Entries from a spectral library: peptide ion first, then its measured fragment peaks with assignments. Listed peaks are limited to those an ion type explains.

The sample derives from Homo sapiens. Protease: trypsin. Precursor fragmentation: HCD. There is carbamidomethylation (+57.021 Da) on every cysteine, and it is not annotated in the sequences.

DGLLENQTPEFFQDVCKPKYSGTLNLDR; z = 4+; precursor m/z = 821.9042
mz=120.081; height=43; id=immonium F
mz=136.076; height=17; id=immonium Y
mz=175.119; height=25; id=y1
mz=227.103; height=18; id=internal PE
mz=243.109; height=22; id=internal NQ
mz=243.134; height=13; id=internal LE
mz=258.145; height=17; id=a3
mz=286.140; height=60; id=b3
mz=344.157; height=8; id=internal NQT
mz=354.141; height=9; id=internal ENQ-H2O
mz=372.151; height=5; id=internal ENQ
mz=374.173; height=7; id=internal PEF
mz=399.224; height=8; id=b4
mz=473.201; height=5; id=internal ENQT
mz=517.273; height=4; id=y4
mz=528.269; height=4; id=b5
mz=630.357; height=3; id=y5
mz=632.337; height=8; id=y11^2
mz=649.297; height=4; id=internal PEFFQ
mz=696.387; height=5; id=y12^2
mz=764.322; height=7; id=internal PEFFQD
mz=770.368; height=4; id=b7
mz=776.403; height=9; id=y13^2
mz=788.429; height=6; id=y7
mz=805.401; height=37; id=y20^3
mz=883.450; height=17; id=y15^2
mz=938.969; height=11; id=y16-NH3^2
mz=947.479; height=17; id=y16^2
mz=1021.014; height=25; id=y17^2
mz=1038.523; height=13; id=y9
mz=1094.548; height=26; id=y18^2
mz=1159.068; height=11; id=y19^2
mz=1198.592; height=5; id=y20-H2O^2
mz=1199.088; height=9; id=y20-NH3^2
mz=1207.597; height=100; id=y20^2
mz=1258.121; height=23; id=y21^2
mz=1263.673; height=29; id=y11
mz=1313.629; height=5; id=y22-NH3^2
mz=1391.761; height=3; id=y12
mz=1551.803; height=5; id=y13
mz=1650.860; height=2; id=y14
mz=1765.889; height=2; id=y15
P(correct): 0.99

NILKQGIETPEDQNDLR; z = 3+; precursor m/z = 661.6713
mz=175.118; height=27; id=y1
mz=199.106; height=15; id=internal TP
mz=200.138; height=91; id=a2
mz=227.101; height=10; id=internal PE
mz=228.133; height=33; id=b2
mz=288.201; height=55; id=y2
mz=341.216; height=9; id=b3
mz=342.127; height=6; id=internal PED
mz=370.243; height=7; id=internal LKQ
mz=386.201; height=16; id=y3-NH3
mz=427.263; height=8; id=internal LKQG
mz=484.722; height=5; id=y8-H2O^2
mz=493.727; height=49; id=y8^2
mz=517.270; height=8; id=y4
mz=544.251; height=5; id=y9^2
mz=645.328; height=24; id=y5
mz=699.253; height=10; id=internal PEDQND
mz=760.352; height=41; id=y6
mz=767.474; height=5; id=b7
mz=871.384; height=7; id=y7-H2O
mz=889.395; height=33; id=y7
mz=896.516; height=9; id=b8
mz=969.420; height=4; id=y8-NH3
mz=979.555; height=3; id=b9-H2O
mz=986.448; height=100; id=y8
mz=997.560; height=5; id=b9
mz=1087.495; height=14; id=y9
mz=1198.524; height=5; id=y10-H2O
mz=1216.536; height=12; id=y10
mz=1329.613; height=1; id=y11
mz=1368.627; height=2; id=y12-H2O
mz=1386.640; height=7; id=y12
mz=1497.681; height=2; id=y13-NH3
mz=1514.692; height=2; id=y13
P(correct): 0.99